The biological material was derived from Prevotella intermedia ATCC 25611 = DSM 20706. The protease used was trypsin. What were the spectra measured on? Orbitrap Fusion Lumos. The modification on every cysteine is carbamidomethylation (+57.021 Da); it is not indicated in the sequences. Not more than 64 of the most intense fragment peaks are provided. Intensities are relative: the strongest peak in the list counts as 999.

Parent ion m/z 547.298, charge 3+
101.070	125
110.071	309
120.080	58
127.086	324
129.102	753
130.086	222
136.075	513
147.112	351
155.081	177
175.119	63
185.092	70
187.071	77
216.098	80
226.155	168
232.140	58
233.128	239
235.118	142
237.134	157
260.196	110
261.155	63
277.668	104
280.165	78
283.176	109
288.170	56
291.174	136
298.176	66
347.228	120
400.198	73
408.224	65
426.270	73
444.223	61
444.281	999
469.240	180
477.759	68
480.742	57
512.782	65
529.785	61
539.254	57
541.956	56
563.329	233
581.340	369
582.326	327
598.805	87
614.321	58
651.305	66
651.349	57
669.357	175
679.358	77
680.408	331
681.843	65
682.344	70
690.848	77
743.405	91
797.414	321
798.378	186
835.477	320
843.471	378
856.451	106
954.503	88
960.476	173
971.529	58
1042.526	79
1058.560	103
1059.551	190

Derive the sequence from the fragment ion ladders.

The precursor, m/z 547.298 with charge state 3+, has neutral mass 1638.872 Da.

Reading from the C-terminal end, the y series starts at water plus a proton (19.018):
y1 147.112: +128.094 = K
y2 260.196: +113.084 = L/I
y3 347.228: +87.032 = S
y4 444.281: +97.053 = P
y5 581.340: +137.059 = H
y6 680.408: +99.068 = V
y7 843.471: +163.063 = Y
y8 971.529: +128.058 = Q
y9 1058.560: +87.031 = S
Delta mass, final y ion to intact peptide (MH+): 581.32 = residues left unassigned

b ladder, starting at 1.007 for a proton, read from the N-terminus:
b2 155.081: +154.074 = maybe G + P; order not shown
b3 283.176: +128.095 = K
b ion 469.240: +186.064 = maybe W, or A + D, or E + G; order not shown
b ion 582.326: +113.086 = L/I
b ion 669.357: +87.031 = S
b ion 797.414: +128.057 = Q
b ion 960.476: +163.062 = Y
b ion 1059.551: +99.075 = V

These steps get as far as (154.074 Da)K(186.064 Da)LSQYVHPSLK, leaving the gaps open. Read L as L or I.

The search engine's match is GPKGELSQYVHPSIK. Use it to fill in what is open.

154.074 Da is GP, whose residues add up to 154.074.
186.064 Da is GE, whose residues add up to 186.064.
Whole peptide: calculated 1638.873 Da, measured 1638.872.

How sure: confident
Annotation:
147.112: y1 +K
260.196: y2 +I
347.228: y3 +S
444.281: y4 +P
581.340: y5 +H
291.174: y5++
680.408: y6 +V
843.471: y7 +Y
971.529: y8 +Q
1058.560: y9 +S
529.785: y9++
679.358: y12++ +GEL
743.405: y13++ +K
155.081: b2 +GP
283.176: b3 +K
469.240: b5 +GE
582.326: b6 +L
669.357: b7 +S
797.414: b8 +Q
960.476: b9 +Y
480.742: b9++
1059.551: b10 +V
598.805: b11++ +H
690.848: b13++ +PS
129.102: y1-H2O
130.086: y1-NH3
426.270: y4-H2O
563.329: y5-H2O
954.503: y8-NH3
477.759: y8-NH3++
651.349: b7-H2O
1042.526: b10-NH3
681.843: b13-H2O++
127.086: a2
185.092: internal PS
187.071: internal GE
216.098: internal SQ
226.155: internal PK
235.118: internal HP
237.134: internal VH
280.165: internal PSI-H2O
298.176: internal PSI
400.198: internal YVH
101.070: immonium Q
110.071: immonium H
136.075: immonium Y
682.344: b13-H2O++ 13C